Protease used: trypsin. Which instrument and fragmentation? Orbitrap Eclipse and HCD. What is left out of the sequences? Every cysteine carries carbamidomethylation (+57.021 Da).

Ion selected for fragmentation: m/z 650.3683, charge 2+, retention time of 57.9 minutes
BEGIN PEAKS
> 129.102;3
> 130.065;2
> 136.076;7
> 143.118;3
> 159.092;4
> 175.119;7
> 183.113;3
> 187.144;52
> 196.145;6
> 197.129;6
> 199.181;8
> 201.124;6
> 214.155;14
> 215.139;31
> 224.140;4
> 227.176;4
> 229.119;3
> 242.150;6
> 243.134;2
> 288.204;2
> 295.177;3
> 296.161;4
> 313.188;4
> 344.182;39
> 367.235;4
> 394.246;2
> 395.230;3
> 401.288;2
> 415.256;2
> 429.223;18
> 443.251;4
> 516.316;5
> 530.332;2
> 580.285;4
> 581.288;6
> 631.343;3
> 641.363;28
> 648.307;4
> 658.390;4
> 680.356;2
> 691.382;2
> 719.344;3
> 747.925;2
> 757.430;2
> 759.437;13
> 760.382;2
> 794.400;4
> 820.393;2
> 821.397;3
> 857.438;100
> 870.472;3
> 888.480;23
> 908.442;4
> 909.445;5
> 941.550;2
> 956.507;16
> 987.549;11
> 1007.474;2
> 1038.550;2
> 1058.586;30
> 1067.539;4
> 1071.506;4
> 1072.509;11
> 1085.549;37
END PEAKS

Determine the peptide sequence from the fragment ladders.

The neutral mass calculated from the precursor m/z 650.3683 and charge 2+ is 1298.722 Da.

The y series is read from the C-terminus and starts from water plus a proton (19.018):
y1 175.119: +156.101 = R
y2 288.204: +113.085 = L/I
y3 401.288: +113.084 = L/I
y4 530.332: +129.044 = E
y5 658.390: +128.058 = Q
y6 759.437: +101.047 = T
y7 888.480: +129.043 = E
y8 987.549: +99.069 = V
y9 1058.586: +71.037 = A
MH+ - last y ion: 241.14 = maybe L/I + Q; order not shown

From the N-terminus, the b series, with one proton (1.007) as its origin:
b2 242.150: +241.143 = maybe L/I + Q; order not shown
b3 313.188: +71.038 = A

That gives [241.143]AVETQELLR; these steps do not settle the rest. L is written for L/I.

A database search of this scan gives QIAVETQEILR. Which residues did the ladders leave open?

Gap 241.143 -> QI (241.143)
The whole peptide comes to 1298.719 Da, against 1298.722 measured.

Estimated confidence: near certain, 99%
Peak annotations: y1 = 175.119; y2 = 288.204; y3 = 401.288; y4 = 530.332; y5 = 658.390; y6 = 759.437; y7 = 888.480; y8 = 987.549; y9 = 1058.586; b2 = 242.150; b3 = 313.188; y7-H2O = 870.472; b2-H2O = 224.140; b3-H2O = 295.177; b3-NH3 = 296.161; b4-H2O = 394.246; b4-NH3 = 395.230; a2 = 214.155; p-H2O 2+ = 641.363
Apparently also in the isolation window: TIEVPEDEIVR (2+, m/z 650.34): b2 = 215.139; b3 = 344.182; b4 = 443.251; y4 = 516.316; y5 = 631.343; y6 = 760.382; y7 = 857.438; y8 = 956.507; y9 = 1085.549